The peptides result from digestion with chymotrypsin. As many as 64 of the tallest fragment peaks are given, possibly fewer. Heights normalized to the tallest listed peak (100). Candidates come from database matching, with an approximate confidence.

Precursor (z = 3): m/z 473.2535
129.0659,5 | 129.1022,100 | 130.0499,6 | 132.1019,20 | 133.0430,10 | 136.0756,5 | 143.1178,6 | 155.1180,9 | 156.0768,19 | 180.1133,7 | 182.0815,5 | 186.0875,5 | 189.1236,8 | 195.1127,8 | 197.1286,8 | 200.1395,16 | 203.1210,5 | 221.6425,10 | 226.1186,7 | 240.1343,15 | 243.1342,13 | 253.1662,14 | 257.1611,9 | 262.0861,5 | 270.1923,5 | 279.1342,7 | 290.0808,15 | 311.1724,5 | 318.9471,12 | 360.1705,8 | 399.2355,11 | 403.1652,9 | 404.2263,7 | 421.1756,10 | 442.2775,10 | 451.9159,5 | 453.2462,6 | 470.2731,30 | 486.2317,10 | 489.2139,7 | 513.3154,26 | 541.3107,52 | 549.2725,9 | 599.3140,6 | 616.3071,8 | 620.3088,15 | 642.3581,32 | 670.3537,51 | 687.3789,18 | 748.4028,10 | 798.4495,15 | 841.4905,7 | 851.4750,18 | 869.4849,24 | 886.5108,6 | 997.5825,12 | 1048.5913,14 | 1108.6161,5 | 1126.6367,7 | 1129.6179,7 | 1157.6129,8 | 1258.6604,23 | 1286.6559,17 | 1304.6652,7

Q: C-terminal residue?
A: Leucine or isoleucine, i.e. L/I.

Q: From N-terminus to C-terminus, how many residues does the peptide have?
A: Residues: 12.

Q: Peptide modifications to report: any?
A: Yes, modified as follows: carbamidomethylation on C10.

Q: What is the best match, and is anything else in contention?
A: LREAAEKAKC[Carbamidomethyl]EL
Estimated probability: 99%
Other possibilities: none

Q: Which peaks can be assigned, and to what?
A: 132.10 y(1); 421.18 y(3); 549.27 y(4); 620.31 y(5); 748.40 y(6); 1304.67 y(11); 270.19 b(2); 399.24 b(3); 470.27 b(4); 541.31 b(5); 670.35 b(6); 798.45 b(7); 869.48 b(8); 997.58 b(9); 1157.61 b(10); 1286.66 b(11); 243.13 y(2)-H2O; 403.17 y(3)-H2O; 253.17 b(2)-NH3; 453.25 b(4)-NH3; 851.48 b(8)-H2O; 442.28 a(4); 513.32 a(5); 642.36 a(6); 841.49 a(8); 1129.62 a(10); 1258.66 a(11); 200.14 internal KA; 262.09 internal C[Carbamidomethyl]E-CO; 290.08 internal C[Carbamidomethyl]E; 360.17 internal AKC[Carbamidomethyl]; 489.21 internal AKC[Carbamidomethyl]E; 133.04 immonium C(cam)

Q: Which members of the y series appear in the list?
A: y1, y3, y4, y5, y6 and y11.

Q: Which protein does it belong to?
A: Heat shock protein hsp-6 (hsp-6, P11141), residues 287 to 298.

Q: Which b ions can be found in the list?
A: b2, b3, b4, b5, b6, b7, b8, b9, b10 and b11.